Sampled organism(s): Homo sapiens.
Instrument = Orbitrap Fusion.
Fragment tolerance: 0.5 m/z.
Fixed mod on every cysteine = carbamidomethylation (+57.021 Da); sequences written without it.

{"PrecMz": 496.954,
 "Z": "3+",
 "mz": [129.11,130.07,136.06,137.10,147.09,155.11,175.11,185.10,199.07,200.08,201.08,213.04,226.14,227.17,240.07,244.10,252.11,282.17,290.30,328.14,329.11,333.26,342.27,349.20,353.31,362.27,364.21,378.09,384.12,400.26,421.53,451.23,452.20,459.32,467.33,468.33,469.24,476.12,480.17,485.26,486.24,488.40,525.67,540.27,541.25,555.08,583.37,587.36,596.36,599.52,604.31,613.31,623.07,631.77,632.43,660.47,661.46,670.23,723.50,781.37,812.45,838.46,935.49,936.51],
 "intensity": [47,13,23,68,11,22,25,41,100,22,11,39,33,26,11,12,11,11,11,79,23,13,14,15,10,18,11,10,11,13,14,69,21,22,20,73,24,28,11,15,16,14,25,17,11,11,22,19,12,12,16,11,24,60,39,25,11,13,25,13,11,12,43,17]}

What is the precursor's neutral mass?
The m/z less the proton mass (1.00728), all multiplied by 3, is 1487.840 Da.

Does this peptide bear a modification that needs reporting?
Yes, the peptide carries a heavy SILAC label on K8, a heavy SILAC label on K9 and a heavy SILAC label on K13.

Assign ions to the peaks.
199.07 = a2 | 468.33 = y8^2+ | 451.23 = y4 | 137.10 = y1-18 | 631.77 = y11^2+ | 935.49 = y8 | 632.43 = b11^2+ | 226.14 = y2 | 723.50 = y6 | 583.37 = y10^2+ | 155.11 = y1 | 452.20 = y4 13C | 587.36 = y5 | 362.27 = y6^2+ | 936.51 = y8 13C | 838.46 = y7

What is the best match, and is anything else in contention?
ILPDDPDK(+8.01)K(+8.01)PQAK(+8.01) (secure, 99%)

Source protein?
Chromodomain-helicase-DNA-binding protein 1 (CHD1, O14646), residues 1288 to 1300.